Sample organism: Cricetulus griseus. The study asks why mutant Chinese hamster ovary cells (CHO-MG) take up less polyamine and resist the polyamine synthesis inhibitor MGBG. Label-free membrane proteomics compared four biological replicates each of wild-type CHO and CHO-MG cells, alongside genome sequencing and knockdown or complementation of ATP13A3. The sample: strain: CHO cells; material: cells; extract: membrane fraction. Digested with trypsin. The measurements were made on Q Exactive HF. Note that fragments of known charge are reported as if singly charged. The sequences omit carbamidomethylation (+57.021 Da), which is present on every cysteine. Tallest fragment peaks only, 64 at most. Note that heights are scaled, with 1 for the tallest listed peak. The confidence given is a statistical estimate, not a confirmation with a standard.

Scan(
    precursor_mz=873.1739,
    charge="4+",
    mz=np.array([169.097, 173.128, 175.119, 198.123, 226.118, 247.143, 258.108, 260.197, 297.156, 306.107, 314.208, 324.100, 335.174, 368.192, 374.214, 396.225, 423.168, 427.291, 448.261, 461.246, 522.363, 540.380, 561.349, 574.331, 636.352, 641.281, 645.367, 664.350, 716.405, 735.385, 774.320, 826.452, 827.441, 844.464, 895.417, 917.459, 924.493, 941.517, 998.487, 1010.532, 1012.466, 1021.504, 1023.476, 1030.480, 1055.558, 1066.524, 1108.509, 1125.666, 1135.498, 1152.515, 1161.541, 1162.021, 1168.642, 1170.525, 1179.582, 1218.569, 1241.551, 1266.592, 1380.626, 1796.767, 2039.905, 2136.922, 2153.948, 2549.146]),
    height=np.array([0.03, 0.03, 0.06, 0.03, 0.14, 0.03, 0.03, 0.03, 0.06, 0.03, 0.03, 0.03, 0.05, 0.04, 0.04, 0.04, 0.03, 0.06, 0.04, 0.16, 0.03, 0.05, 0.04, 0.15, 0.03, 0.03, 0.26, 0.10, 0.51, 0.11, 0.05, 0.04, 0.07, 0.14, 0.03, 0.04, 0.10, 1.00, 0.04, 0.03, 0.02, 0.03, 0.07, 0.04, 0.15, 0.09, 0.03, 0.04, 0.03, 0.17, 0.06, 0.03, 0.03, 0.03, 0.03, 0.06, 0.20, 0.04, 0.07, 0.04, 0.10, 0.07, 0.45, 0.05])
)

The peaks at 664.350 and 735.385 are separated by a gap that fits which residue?
With a residue mass of 71.037, alanine (A) matches the gap of 71.035.

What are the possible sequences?
KIYCVACQELDSDVDKDNPALNPQAALSQAR
Estimated confidence: very strong

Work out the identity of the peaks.
175.119 y1, 374.214 y3, 461.246 y4, 574.331 y5, 645.367 y6, 716.405 y7, 844.464 y8, 941.517 y9, 1055.558 y10, 1168.642 y11, 664.350 b5, 735.385 b6, 895.417 b7, 1023.476 b8, 1152.515 b9, 1380.626 b11, 1796.767 b15, 2039.905 b17, 2153.948 b18, 2549.146 b22, 826.452 y8-H2O, 827.441 y8-NH3, 924.493 y9-NH3, 1135.498 b9-NH3, 2136.922 b18-NH3, 636.352 a5, 169.097 PA internal, 198.123 PQ-CO internal, 226.118 PQ internal, 258.108 QE internal, 297.156 PQA internal, 324.100 YC internal, 368.192 PQAA internal, 396.225 NPAL internal, 423.168 YCV internal

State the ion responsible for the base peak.
Peak at m/z 941.517, assigned y9: the last 9 residues (PQAALSQAR), charge 1+.